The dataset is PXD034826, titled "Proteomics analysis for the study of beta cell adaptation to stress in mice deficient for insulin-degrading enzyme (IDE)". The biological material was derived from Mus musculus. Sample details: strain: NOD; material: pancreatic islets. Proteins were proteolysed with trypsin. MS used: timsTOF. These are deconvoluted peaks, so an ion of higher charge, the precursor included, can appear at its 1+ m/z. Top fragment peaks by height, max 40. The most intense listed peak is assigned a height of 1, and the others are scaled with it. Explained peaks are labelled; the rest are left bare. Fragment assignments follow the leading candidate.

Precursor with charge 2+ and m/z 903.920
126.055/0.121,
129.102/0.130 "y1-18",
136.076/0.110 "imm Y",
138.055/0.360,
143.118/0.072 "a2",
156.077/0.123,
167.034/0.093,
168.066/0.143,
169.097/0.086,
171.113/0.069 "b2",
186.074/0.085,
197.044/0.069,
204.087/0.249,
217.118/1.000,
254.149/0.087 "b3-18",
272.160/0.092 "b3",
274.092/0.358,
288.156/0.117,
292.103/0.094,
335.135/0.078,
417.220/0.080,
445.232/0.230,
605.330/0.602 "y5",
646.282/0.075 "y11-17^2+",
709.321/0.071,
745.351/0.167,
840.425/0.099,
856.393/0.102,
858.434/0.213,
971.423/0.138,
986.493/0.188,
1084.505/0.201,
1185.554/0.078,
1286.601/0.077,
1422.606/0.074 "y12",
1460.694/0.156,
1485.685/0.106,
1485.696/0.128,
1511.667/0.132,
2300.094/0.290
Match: VATLNSEEENDPPTYK, probable
Mods: none
Monoisotopic mass: 1805.8319 Da
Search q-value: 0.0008
Protein match: Vigilin (Hdlbp, Q8VDJ3)
Location: 26-41
Residues the ladder does not order: V1-A2, N5-D11, P12-K16